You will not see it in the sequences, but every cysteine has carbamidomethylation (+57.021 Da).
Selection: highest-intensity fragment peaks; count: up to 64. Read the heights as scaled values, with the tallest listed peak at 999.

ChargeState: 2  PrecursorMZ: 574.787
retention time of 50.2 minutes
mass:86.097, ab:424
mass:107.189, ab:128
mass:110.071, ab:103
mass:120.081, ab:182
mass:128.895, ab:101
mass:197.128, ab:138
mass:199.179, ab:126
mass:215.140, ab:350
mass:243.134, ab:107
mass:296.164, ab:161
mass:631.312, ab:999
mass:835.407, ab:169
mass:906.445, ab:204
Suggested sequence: ELAGFPTSGGGR
Confidence: 0.90
Other contenders: n/a
Mods: none; Formula: C49H77N15O17; Calculated mass: 1147.5622 Da; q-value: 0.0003; Measured neutral mass: 1147.559 Da
Peak assignments:
mz,ion
631.312,y7
835.407,y9
906.445,y10
243.134,b2
296.164,b3-H2O
215.140,a2
86.097,immonium L/I
120.081,immonium F

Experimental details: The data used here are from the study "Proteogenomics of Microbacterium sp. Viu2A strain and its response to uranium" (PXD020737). Sample organism: Microbacterium sp. Protease for the digest: trypsin. The measurements were made on Q Exactive HF.